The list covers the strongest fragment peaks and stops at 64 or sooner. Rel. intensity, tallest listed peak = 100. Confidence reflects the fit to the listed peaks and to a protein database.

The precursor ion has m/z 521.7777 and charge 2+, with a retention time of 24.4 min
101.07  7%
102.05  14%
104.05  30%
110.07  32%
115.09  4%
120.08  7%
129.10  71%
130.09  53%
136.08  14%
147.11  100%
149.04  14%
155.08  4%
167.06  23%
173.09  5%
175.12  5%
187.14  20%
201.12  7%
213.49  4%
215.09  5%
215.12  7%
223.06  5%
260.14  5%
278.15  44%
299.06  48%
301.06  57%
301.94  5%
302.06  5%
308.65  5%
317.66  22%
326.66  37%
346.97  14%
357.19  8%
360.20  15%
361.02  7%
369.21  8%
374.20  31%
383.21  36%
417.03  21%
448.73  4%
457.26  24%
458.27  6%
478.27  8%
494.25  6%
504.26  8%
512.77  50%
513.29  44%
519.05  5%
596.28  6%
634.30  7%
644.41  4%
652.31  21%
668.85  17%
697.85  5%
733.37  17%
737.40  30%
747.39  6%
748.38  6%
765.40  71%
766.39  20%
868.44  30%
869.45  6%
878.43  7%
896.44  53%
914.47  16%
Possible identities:
  EARHASLMK, 99%
Share of listed intensity explained: 62% | Order not fixed by the main ion series: A2-R3
Fragment assignments:
  147.11 y1
  765.40 b7
  129.10 y1-H2O
  130.09 y1-NH3
  896.44 b8
  512.77 parent-H2O 2+
  278.15 y2
  326.66 b6 2+
  383.21 b7 2+
  110.07 immonium H
  374.20 b7-H2O 2+
  737.40 a7
  104.05 immonium M
  457.26 y8 2+
  317.66 b6-H2O 2+
  652.31 b6
  102.05 a1
  357.19 b3
  478.27 y4
  878.43 b8-H2O
  201.12 internal SL
  634.30 b6-H2O
  748.38 b7-NH3
  494.25 b4
  747.39 b7-H2O
  173.09 a2
  260.14 y2-H2O
  448.73 b8 2+

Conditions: Source organism: Mus musculus. Sample conditions: strain: C57BL/10J; extract: SDS lysate, MED FASP LysC and trypsin digest. Digestion protease: trypsin. MS2 spectra: HCD, acquired on Q Exactive HF.